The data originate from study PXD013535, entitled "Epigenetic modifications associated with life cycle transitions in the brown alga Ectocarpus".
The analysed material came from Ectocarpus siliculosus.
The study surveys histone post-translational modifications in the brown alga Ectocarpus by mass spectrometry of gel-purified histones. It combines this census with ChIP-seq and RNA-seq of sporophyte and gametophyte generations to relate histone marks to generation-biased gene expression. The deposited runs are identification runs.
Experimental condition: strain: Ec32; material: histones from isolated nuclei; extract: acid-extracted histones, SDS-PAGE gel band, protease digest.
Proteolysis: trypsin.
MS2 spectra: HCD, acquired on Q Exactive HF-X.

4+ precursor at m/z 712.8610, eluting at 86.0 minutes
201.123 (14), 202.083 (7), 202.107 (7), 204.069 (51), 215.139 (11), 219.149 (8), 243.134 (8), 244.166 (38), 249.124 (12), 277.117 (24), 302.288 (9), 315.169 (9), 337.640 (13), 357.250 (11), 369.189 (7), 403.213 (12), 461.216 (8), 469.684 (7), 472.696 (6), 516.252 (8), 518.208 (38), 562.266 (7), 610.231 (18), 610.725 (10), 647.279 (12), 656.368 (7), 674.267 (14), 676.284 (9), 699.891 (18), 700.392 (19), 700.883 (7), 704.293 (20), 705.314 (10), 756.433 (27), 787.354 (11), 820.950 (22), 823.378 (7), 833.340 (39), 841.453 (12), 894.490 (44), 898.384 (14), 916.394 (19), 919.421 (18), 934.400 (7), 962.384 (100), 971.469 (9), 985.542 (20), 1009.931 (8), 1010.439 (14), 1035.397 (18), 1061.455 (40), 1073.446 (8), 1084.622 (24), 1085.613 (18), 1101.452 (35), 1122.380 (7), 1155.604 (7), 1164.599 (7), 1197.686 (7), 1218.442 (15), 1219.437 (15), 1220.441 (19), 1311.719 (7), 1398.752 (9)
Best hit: RVM(ox)EDGEEVFELSNIVNEAWKLPK (confident, 99%)
Elemental formula: C126H198N32O41S; Calculated mass: 2847.4113 Da; Bond coverage: 15 of 23; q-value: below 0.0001; From protein: Imm downregulated 15 (Esi_0008_0225, D7G761); Species: Ectocarpus siliculosus; Measured neutral mass: 2847.415 Da; Order not shown by the fragments: R1-M3, E4-D5, N17-K21, P23-K24
Identified fragments: internal LS 201.123, internal SN 202.083, b3²⁺ 202.107, internal EL-CO 215.139, internal EL 243.134, y2 244.166, internal FE-CO 249.124, internal FE 277.117, y3 357.250, b3 403.213, b8-H2O²⁺ 472.696, b5 647.279, y11²⁺ 656.368, y12²⁺ 699.891, y12²⁺ 13C 700.392, b6 704.293, y13²⁺ 756.433, y14²⁺ 820.950, b7 833.340, y15²⁺ 894.490, b8-CH4SO 898.384, b8 962.384, y8 985.542, b9 1061.455, y9 1084.622, y10 1197.686, y11 1311.719, y12 1398.752